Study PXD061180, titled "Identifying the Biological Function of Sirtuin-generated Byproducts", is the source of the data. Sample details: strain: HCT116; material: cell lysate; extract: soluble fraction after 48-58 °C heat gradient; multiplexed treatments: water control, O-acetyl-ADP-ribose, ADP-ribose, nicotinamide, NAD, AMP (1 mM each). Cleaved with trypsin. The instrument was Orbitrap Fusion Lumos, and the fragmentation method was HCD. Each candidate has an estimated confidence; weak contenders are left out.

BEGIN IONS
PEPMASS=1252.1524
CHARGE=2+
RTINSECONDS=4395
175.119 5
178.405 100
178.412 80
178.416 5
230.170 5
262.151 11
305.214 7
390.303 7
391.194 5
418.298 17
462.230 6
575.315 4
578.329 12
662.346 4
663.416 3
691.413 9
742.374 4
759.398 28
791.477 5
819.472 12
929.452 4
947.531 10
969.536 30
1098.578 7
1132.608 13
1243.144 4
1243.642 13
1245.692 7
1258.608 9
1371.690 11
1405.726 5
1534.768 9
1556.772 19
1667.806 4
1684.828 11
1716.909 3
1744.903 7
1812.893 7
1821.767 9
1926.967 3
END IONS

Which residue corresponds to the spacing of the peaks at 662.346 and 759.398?
That is a gap of 97.052, so it matches proline (P) (residue mass 97.053).

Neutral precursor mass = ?
2502.290 Da, from (m/z − 1.00728) × 2.

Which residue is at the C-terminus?
Arginine, symbol R.

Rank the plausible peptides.
#1 [TMTpro]-LC[Carbamidomethyl]LQQGQLC[Carbamidomethyl]EPLPSLAESR (very strong, 99%)

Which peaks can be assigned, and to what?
{"y1+": 175.12, "y2+": 262.15, "cleaved tag": 305.21, "a1+": 390.30, "y3+": 391.19, "b1+": 418.30, "y4+": 462.23, "y5+": 575.32, "b2+": 578.33, "y6+": 662.35, "a3+": 663.42, "b3+": 691.41, "y7-NH3+": 742.37, "y7+": 759.40, "a4+": 791.48, "b4+": 819.47, "b5+": 947.53, "y9+": 969.54, "y10+": 1098.58, "b7+": 1132.61, "precursor-H2O++": 1243.14, "precursor-NH3++": 1243.64, "b8+": 1245.69, "y11+": 1258.61, "y12+": 1371.69, "b9+": 1405.73, "b10+": 1534.77, "y14+": 1556.77, "y15-NH3+": 1667.81, "y15+": 1684.83, "a12+": 1716.91, "b12+": 1744.90, "y16+": 1812.89}